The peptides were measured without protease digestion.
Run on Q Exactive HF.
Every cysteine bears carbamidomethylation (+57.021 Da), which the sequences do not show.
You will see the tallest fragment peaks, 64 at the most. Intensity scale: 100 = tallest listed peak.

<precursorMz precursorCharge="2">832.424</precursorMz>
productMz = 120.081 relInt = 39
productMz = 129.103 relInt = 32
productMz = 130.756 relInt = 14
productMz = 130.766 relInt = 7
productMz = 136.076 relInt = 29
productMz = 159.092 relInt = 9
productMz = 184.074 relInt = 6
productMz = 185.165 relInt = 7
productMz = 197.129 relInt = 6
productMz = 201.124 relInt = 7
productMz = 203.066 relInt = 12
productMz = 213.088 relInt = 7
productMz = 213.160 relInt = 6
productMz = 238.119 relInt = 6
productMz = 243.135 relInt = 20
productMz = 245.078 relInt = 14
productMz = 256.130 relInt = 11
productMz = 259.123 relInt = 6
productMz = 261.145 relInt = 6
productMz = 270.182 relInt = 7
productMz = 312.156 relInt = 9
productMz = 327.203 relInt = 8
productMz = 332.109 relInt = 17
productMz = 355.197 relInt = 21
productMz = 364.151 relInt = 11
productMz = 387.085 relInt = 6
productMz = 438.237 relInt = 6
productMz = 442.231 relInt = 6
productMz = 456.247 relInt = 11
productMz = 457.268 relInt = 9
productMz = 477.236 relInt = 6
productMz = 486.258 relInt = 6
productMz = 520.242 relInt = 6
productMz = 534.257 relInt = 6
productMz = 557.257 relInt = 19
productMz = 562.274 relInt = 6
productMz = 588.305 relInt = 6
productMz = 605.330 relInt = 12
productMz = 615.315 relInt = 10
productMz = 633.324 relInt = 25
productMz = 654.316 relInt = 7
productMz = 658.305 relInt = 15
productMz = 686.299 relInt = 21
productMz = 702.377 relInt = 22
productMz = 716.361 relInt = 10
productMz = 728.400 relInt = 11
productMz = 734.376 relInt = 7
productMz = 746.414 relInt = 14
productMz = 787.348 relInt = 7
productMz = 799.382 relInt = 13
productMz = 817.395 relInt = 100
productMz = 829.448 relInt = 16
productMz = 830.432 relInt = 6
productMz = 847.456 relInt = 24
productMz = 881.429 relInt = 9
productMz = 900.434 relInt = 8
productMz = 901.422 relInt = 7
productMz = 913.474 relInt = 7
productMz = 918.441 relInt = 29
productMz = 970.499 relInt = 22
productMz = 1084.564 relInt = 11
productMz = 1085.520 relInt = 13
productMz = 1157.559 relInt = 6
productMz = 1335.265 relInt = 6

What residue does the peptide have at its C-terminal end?
It is leucine or isoleucine (L/I).

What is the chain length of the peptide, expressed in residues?
16 residues in total.

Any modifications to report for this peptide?
No, none.

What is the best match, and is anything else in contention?
FTDLGVLTPSAVSDEL, high, 99%

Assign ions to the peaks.
817.395 is y8 | 120.081 is imm. F | 918.441 is y9 | 633.324 is b6 | 847.456 is b8 | 355.197 is int. PSAV | 243.135 is y2-H2O | 557.257 is int. PSAVSD | 332.109 is int. SDE | 829.448 is b8-H2O | 746.414 is b7 | 245.078 is int. DE | 799.382 is y8-H2O | 203.066 is int. SD | 605.330 is a6 | 364.151 is b3 | 728.400 is b7-H2O | 256.130 is int. PSA | 1084.564 is b11-H2O | 615.315 is b6-H2O | 900.434 is y9-H2O | 270.182 is int. LGV | 185.165 is int. VL-CO | 534.257 is b5 | 261.145 is y2 | 442.231 is int. PSAVS | 213.160 is int. VL | 562.274 is y5 | 238.119 is int. PSA-H2O | 477.236 is b4

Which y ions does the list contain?
y2, y5, y8 and y9.

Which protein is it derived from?
Translation initiation factor eIF2B subunit alpha (EIF2B1, Q14232), residues 285 to 300.

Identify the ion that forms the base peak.
Ion y8 is the peak at m/z 817.395: the last 8 residues (PSAVSDEL), charge 1+.